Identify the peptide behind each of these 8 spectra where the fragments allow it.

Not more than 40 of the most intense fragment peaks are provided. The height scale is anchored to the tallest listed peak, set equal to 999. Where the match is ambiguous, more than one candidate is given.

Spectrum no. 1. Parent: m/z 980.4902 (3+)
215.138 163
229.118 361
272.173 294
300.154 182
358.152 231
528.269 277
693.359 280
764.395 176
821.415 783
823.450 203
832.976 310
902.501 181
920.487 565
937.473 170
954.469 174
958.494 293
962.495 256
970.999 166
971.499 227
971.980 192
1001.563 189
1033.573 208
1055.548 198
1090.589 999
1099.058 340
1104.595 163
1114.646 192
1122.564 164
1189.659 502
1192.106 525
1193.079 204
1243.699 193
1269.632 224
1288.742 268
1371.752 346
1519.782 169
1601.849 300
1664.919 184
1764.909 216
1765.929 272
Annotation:
ion	m/z
y5+	693.359
y7+	937.473
y18++	1055.548
y19++	1099.058
y9+	1122.564
y20++	1192.106
y10+	1269.632
y12+	1519.782
Top hit: AAEDAVWSGATFITHLFNAMLPFHHR (0.90)
Elemental formula: C136H195N37O35S
Cleavages seen: 8 of 25

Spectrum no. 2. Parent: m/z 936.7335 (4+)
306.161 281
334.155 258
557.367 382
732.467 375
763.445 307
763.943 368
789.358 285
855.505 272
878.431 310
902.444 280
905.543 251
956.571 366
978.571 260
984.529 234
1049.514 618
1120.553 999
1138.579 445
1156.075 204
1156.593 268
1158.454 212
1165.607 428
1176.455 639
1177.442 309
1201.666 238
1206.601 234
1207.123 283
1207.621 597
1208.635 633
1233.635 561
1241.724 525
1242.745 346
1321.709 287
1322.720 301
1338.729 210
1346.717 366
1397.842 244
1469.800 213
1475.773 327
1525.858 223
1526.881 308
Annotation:
ion	m/z
y6+	732.467
y15++	763.445
y15++ M+1	763.943
y17++	855.505
y8+	956.571
y19++	978.571
b14-H2O+	1158.454
b14+	1176.455
y11+	1241.724
y13+	1397.842
y15+	1525.858
Top hit: MDGGSGGLGSGDNAPTTEALFVALGAGVTALSHPLLYVK (0.60)

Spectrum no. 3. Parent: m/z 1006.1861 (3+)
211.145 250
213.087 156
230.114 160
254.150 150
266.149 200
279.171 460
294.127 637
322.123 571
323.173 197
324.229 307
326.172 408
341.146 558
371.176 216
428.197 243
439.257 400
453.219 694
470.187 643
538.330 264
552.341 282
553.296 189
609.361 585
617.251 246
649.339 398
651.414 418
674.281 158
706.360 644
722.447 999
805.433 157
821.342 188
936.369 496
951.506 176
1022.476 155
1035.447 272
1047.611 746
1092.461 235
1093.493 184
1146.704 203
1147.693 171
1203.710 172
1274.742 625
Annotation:
ion	m/z
b2+	211.145
int. VGP	254.150
y2+	279.171
b3+	324.229
int. PDQ	341.146
int. PVC[+71.0371]	371.176
int. GPVC[+71.0371]	428.197
y3+	453.219
int. PDQE	470.187
b5+	538.330
int. PIVDIA	609.361
y5+	649.339
b6+	651.414
int. PDQEFG	674.281
y6+	706.360
b7+	722.447
y7+	805.433
Top hit: LPIVDIAPYDIGGPDQEFGVDVGPVC[+71.0371]FL (0.90)
Elemental formula: C140H210N30O42S
Cleavages seen: 10 of 27

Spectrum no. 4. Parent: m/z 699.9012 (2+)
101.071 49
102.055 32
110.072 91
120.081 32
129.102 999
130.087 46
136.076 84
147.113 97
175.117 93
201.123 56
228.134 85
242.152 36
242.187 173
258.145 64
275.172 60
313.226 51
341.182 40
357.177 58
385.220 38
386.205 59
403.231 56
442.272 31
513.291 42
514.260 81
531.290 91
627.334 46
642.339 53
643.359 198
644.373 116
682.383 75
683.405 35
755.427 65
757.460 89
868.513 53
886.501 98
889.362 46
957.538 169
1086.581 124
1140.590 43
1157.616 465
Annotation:
ion	m/z
imm Q	101.071
imm E	102.055
y1-H2O+	129.102
y1-NH3+	130.087
y1+	147.113
int. LQ	242.152
b2+	242.187
y2-NH3+	258.145
y2+	275.172
b3+	313.226
y3-H2O+	385.220
y3-NH3+	386.205
y3+	403.231
b4+	442.272
y4-NH3+	514.260
y4+	531.290
y11++	643.359
y5+	644.373
b7+	755.427
y6+	757.460
b8+	868.513
y7+	886.501
y8+	957.538
y9+	1086.581
y10-NH3+	1140.590
y10+	1157.616
Top hit: LKAEAELLQQQK (0.99)
Elemental formula: C61H107N17O20
Cleavages seen: 11 of 11

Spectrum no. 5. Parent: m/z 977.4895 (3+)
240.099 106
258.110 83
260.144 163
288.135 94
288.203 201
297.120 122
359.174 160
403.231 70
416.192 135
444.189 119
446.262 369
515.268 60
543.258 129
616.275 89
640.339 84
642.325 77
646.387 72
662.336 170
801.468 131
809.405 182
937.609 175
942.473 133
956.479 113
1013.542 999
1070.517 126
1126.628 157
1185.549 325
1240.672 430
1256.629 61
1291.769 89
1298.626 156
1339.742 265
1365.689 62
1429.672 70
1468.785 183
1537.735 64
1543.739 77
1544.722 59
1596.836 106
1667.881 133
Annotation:
ion	m/z
b2-H2O+	240.099
b2+	258.110
b3-H2O+	297.120
int. LNM	359.174
b4-H2O+	444.189
y4+	446.262
b5-H2O+	543.258
b6-H2O+	642.325
y6+	662.336
y7+	809.405
y8+	956.479
y9+	1070.517
y10+	1185.549
b11-H2O+	1256.629
y11+	1298.626
y12+	1429.672
Top hit: EQGFVVVEKEELNMIDNFFSEPTTK (0.90)
Elemental formula: C131H200N30O44S
Cleavages seen: 9 of 24

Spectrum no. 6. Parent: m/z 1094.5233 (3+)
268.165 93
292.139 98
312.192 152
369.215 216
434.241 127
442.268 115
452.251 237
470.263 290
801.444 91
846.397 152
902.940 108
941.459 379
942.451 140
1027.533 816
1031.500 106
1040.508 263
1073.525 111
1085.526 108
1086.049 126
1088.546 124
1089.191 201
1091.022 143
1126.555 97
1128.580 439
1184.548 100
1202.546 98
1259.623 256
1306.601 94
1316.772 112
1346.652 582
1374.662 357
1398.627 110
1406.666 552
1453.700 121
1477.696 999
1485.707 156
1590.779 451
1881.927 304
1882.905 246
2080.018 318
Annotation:
ion	m/z
int. PIG	268.165
int. PGH	292.139
b3+	312.192
b4+	369.215
a5+	442.268
b5-H2O+	452.251
b5+	470.263
y6+	801.444
b17++	846.397
b18++	902.940
y16++	941.459
y8+	1027.533
y18-H2O++	1031.500
y18++	1040.508
y19++	1091.022
y20++	1126.555
y9+	1128.580
b12-H2O+	1184.548
b12+	1202.546
y10+	1259.623
y11+	1346.652
y25-CH4SO++	1374.662
y25++	1406.666
y27-CH4SO++	1453.700
y12+	1477.696
y27++	1485.707
y13+	1590.779
y16+	1881.927
y18+	2080.018
Top hit: TPIGTPAM[+15.9949]NMATPTPGHIMSMTPEQLQAWR (0.55); else TPIGTPAMNM[+15.9949]ATPTPGHIMSMTPEQLQAWR (0.35)
The fragments leave the site open.

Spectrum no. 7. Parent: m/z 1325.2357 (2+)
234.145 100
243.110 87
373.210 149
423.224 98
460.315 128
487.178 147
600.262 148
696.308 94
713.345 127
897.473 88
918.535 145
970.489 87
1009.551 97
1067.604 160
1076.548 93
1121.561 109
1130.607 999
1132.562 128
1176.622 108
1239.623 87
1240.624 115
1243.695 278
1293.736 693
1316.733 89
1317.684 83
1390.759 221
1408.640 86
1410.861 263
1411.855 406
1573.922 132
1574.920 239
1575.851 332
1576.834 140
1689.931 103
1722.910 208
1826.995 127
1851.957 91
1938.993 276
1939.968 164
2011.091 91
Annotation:
ion	m/z
b9+	1076.548
b10+	1239.623
b10+ M+1	1240.624
prec-NH3++	1316.733
y13+	1410.861
y13+ M+1	1411.855
y14+	1573.922
y14+ M+1	1574.920
Top hit: VLLHLTM[+15.9949]HDYPPLVSGALQLLFR (0.60)

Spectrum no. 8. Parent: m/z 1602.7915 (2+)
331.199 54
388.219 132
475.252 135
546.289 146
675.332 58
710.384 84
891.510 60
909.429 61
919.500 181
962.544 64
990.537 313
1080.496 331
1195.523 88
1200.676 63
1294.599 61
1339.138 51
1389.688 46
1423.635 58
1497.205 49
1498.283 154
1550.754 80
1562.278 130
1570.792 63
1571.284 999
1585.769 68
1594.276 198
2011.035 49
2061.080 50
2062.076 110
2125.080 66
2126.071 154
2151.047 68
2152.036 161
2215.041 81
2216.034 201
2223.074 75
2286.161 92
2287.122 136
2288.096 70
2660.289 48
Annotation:
ion	m/z
y3+	331.199
y4+	388.219
y5+	475.252
y6+	546.289
y7+	675.332
a9+	891.510
y9+	909.429
b9+	919.500
a10+	962.544
b10+	990.537
y11+	1080.496
y12+	1195.523
b12+	1200.676
y13+	1294.599
y14+	1423.635
prec-CH4SO++	1570.792
prec-NH3++	1594.276
b20-CH4SO+	2061.080
b20-CH4SO+ M+1	2062.076
b20+	2125.080
b20+ M+1	2126.071
y21+	2215.041
y21+ M+1	2216.034
Top hit: LVSQTGPVHAPIFTM[+15.9949]SVEVDGNSFEASGPSK (0.90)
Elemental formula: C140H218N36O48S
Cleavages seen: 13 of 30

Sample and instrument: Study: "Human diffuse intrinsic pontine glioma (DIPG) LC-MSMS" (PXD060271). The specimen is from Homo sapiens. The study examines how H3.3K27M oncohistones drive CREB5/ID1 expression to sustain stem-like states in diffuse intrinsic pontine glioma (DIPG) cells, and how CREB5 works with the chromatin remodeler BRG1. This dataset is an anti-Flag immunoprecipitation mass spectrometry experiment in DIPG cells, comparing a Flag-tagged bait with an empty vector control. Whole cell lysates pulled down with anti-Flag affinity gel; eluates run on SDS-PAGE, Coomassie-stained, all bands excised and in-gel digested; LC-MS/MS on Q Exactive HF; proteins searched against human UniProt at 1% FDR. Proteins were cut into peptides with trypsin. Mass spectrometer Q Exactive HF, fragmentation HCD.